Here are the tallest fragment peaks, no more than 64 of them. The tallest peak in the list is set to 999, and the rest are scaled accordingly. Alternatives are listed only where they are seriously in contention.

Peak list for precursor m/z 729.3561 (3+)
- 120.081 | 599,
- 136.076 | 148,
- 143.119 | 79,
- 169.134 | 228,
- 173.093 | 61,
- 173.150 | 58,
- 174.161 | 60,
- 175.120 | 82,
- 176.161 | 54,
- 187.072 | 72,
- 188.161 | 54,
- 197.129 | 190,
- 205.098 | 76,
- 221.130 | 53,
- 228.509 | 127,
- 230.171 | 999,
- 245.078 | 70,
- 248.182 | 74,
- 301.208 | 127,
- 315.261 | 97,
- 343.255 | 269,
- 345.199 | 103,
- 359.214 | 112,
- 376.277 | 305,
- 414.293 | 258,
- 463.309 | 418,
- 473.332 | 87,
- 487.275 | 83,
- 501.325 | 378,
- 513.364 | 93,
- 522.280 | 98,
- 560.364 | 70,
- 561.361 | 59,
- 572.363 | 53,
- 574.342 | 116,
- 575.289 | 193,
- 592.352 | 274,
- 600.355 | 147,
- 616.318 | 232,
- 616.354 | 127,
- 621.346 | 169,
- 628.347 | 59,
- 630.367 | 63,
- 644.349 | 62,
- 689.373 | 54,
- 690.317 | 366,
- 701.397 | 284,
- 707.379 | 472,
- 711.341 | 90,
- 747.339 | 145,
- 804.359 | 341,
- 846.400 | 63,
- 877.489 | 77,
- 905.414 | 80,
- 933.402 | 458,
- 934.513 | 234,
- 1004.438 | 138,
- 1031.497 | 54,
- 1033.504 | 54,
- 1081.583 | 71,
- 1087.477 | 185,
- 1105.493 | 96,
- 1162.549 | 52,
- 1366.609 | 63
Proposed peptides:
* (tmt)-DTEN(deam)GGEATFGGIDESK(tmt) (0.99)
Modifications: a TMT 6/10/11-plex tag on the N-terminus, deamidation on N4 and a TMT 6/10/11-plex tag on K17; Calculated monoisotopic mass: 2185.0428 Da; Precursor mass error: +1.7 ppm; Share of listed intensity explained: 58%; Bond coverage: 15 of 16; Protein: Saccharopepsin (PEP4, P07267)
Fragment annotation: 120.081 -> immonium F | 173.093 -> int. AT | 187.072 -> int. GE | 205.098 -> int. FG | 230.171 -> intact tag | 245.078 -> int. EN(deam) | 345.199 -> b(1) | 376.277 -> y(1) | 463.309 -> y(2) | 574.342 -> y(3)-H2O | 575.289 -> b(3) | 592.352 -> y(3) | 689.373 -> y(4)-H2O | 690.317 -> b(4) | 707.379 -> y(4) | 747.339 -> b(5) | 804.359 -> b(6) | 877.489 -> y(6) | 905.414 -> a(7) | 933.402 -> b(7) | 934.513 -> y(7) | 1004.438 -> b(8) | 1081.583 -> y(8) | 1087.477 -> b(9)-H2O | 1105.493 -> b(9) | 1366.609 -> b(12)

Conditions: Derived from Saccharomyces cerevisiae. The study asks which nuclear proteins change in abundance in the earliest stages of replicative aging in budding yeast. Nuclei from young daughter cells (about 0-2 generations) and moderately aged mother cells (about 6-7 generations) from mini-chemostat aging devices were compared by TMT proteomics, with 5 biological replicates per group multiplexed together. Sample conditions: strain: BY4743 (diploid); material: isolated nuclei. The digestion used trypsin. Instrument for these spectra: Q Exactive.